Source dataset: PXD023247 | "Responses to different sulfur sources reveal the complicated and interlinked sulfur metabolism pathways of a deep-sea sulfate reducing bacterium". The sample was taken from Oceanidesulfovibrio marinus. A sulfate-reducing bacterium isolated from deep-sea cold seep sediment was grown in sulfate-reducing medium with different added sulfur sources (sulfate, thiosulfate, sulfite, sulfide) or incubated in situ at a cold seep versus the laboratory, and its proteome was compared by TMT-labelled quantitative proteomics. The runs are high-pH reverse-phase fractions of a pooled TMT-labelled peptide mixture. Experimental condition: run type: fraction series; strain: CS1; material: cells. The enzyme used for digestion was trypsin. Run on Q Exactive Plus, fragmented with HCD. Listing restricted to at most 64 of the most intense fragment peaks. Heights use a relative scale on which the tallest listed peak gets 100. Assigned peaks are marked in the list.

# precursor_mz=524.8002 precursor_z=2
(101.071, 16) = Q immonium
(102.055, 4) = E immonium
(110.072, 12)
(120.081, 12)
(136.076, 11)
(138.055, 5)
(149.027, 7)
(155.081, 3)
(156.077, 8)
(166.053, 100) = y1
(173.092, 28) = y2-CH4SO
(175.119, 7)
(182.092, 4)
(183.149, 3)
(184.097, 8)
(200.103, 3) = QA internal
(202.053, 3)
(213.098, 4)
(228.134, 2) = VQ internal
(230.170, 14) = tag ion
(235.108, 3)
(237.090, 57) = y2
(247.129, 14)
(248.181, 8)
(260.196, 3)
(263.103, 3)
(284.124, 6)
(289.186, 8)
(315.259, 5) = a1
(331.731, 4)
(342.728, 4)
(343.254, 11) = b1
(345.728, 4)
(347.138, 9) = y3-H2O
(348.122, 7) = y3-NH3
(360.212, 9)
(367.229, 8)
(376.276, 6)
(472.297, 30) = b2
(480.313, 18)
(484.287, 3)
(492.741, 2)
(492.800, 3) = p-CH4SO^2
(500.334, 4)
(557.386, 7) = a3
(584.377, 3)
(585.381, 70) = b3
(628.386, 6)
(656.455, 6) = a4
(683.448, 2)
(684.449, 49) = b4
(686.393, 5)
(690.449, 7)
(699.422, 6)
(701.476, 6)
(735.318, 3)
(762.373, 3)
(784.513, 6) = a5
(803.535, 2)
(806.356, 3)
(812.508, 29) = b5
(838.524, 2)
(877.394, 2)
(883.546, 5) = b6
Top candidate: (tmt)-IELVQAM(ox) (confident)
Calculated mass: 1047.5837 Da | Share of listed intensity explained: 65% | Bond coverage: 6 of 6 | From protein: Alpha-hydroxy-acid oxidizing protein (E8L03_10940, A0ABX6NFN7) | Protein positions: 314-320 | Organism: Oceanidesulfovibrio marinus | Stretches of unproven order: none